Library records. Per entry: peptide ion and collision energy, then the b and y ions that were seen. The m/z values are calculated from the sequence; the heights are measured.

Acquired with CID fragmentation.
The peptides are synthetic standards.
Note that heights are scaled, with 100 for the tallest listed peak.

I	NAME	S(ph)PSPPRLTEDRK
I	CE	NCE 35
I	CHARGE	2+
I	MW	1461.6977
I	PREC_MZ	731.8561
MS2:
303.214	7 y2
418.241	6 y3
547.283	6 y4
556.315	30 y9^2
599.831	54 y10^2
648.331	100 y5
658.803	7 b11^2
702.297	1 b6
761.415	2 y6
1045.471	4 b9
1111.622	2 y9
1160.498	5 b10

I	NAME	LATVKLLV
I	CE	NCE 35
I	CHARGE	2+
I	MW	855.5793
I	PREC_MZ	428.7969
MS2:
185.128	35 b2
231.170	4 y2
286.176	8 b3
336.736	12 y6^2
344.254	1 y3
370.257	7 b7^2
372.255	20 y7^2
385.245	44 b4
472.349	12 y4
513.340	2 b5
571.418	13 y5
626.424	5 b6
672.465	100 y6
739.508	32 b7
743.503	31 y7

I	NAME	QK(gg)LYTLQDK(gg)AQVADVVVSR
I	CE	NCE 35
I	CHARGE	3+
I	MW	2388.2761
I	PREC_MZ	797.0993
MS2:
242.648	1 b3^2
262.151	7 y2
324.179	1 b4^2
361.219	15 y3
371.204	4 b2
373.214	2 y7^2
422.748	2 y8^2
431.245	1 b6^2
460.288	21 y4
484.288	7 b3
486.777	8 y9^2
495.274	2 b7^2
522.296	3 y10^2
552.788	3 b8^2
559.356	24 y5
643.365	25 y11^2
647.351	6 b4
674.383	44 y6
700.878	34 y12^2
709.375	20 b10^2
745.420	100 y7
748.399	6 b5
764.908	39 y13^2
773.405	15 b11^2
821.450	14 y14^2
822.939	11 b12^2
844.489	67 y8
858.457	11 b13^2
861.483	7 b6
871.973	34 y15^2
915.971	6 b14^2
953.505	32 y16^2
965.505	6 b15^2
972.547	51 y9
989.541	7 b7
1010.047	23 y17^2
1015.039	7 b16^2
1043.584	28 y10
1064.573	4 b17^2
1104.568	6 b8
1108.089	6 b18^2
1285.722	3 y11
1346.706	1 b9
1400.749	6 y12
1528.808	1 y13

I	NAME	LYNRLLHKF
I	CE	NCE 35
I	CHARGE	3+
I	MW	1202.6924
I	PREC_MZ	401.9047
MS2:
166.086	2 y1
274.153	1 b4^2
277.155	6 b2
294.181	4 y2
330.695	2 b5^2
387.237	2 b6^2
391.198	1 b3
431.240	9 y3
455.767	10 b7^2
464.280	100 y7^2
519.814	7 b8^2
544.324	3 y4
545.811	97 y8^2
660.383	3 b5

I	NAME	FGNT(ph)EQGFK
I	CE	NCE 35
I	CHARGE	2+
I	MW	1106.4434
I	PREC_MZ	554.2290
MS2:
205.097	21 b2
240.134	4 y4^2
294.181	23 y2
319.140	30 b3
351.203	83 y3
395.163	7 y6^2
452.184	23 y7^2
479.261	91 y4
480.695	15 y8^2
500.154	21 b4
608.304	100 y5
629.197	15 b5
757.255	17 b6
789.318	28 y6
814.277	5 b7
903.361	28 y7
960.382	35 y8
961.345	25 b8

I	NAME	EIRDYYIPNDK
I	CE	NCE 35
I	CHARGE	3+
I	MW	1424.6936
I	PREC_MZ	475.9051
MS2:
147.113	8 y1
237.121	100 y4^2
262.140	58 y2
293.663	35 y5^2
339.166	2 b5^2
375.195	15 y6^2
376.183	32 y3
399.235	5 b3
420.698	43 b6^2
456.727	83 y7^2
586.320	65 y5
592.291	5 y9^2
677.325	8 b5
749.383	10 y6
840.389	85 b6
953.473	12 b7

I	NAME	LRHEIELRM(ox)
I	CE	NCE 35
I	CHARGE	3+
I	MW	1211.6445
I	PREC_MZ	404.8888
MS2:
166.053	4 y1
204.129	8 b3^2
218.123	1 y3^2
268.651	53 b4^2
270.192	14 b2
282.644	1 y4^2
322.154	18 y2
325.193	62 b5^2
339.186	10 y5^2
389.714	40 b6^2
407.251	9 b3
435.238	47 y3
446.256	5 b7^2
472.237	8 y7^2
524.307	9 b8^2
536.294	54 b4
550.287	5 y8^2
564.281	100 y4
649.378	6 b5
677.365	15 y5
778.421	3 b6
806.408	3 y6

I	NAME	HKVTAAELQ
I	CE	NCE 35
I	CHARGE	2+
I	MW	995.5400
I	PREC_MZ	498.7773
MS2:
147.076	16 y1
260.160	27 y2
266.161	4 b2
304.679	1 b6^2
365.230	5 b3
369.201	13 b7^2
389.203	5 y3
425.743	85 b8^2
430.248	8 y8^2
460.240	22 y4
466.277	15 b4
531.277	6 y5
537.314	12 b5
608.352	25 b6
632.325	10 y6
731.393	6 y7
737.394	43 b7
850.478	100 b8
859.488	3 y8

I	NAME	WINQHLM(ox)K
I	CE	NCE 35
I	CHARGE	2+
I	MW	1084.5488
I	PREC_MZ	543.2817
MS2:
272.649	47 y4^2
294.148	11 y2
300.171	18 b2
393.700	11 y6^2
407.232	9 y3
414.214	9 b3
450.242	9 y7^2
470.229	5 b7^2
672.350	11 y5
679.331	9 b5
786.393	100 y6
792.415	13 b6
899.477	7 y7
939.451	33 b7

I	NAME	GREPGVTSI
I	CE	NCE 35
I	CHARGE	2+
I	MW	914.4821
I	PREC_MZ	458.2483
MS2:
132.102	3 y1
214.130	2 b2
219.134	45 y2
320.182	41 y3
343.172	15 b3
349.185	6 b7^2
392.701	100 b8^2
419.250	2 y4
440.225	92 b4
497.247	3 b5
573.324	14 y6
596.315	84 b6
697.363	71 b7
702.367	3 y7
784.395	31 b8

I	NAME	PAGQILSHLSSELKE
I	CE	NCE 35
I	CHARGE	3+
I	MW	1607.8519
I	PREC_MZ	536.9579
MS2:
169.097	6 b2
226.119	4 b3
259.645	2 y4^2
276.155	8 y2
354.177	10 b4
389.239	35 y3
402.722	32 b8^2
459.264	12 b9^2
467.261	13 b5
471.748	12 y8^2
502.780	18 b10^2
515.264	9 y9^2
518.282	16 y4
546.296	5 b11^2
571.806	5 y10^2
580.345	9 b6
605.314	11 y5
610.817	42 b12^2
628.348	14 y11^2
667.377	33 b7
692.346	46 y6
720.888	100 y13^2
731.407	40 b14^2
756.407	56 y14^2
804.436	11 b8
805.430	23 y7
917.520	4 b9
942.489	3 y8
1004.552	3 b10
1029.521	5 y9
1091.584	1 b11
1142.605	2 y10
1220.627	4 b12
1333.711	2 b13

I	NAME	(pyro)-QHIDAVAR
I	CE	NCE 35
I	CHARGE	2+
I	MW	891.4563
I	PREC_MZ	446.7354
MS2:
175.119	6 y1
246.156	28 y2
249.098	100 b2
345.224	25 y3
362.182	34 b3
391.219	1 y7^2
416.262	33 y4
477.209	28 b4
531.289	100 y5
548.246	29 b5
644.373	65 y6
647.315	14 b6
718.352	4 b7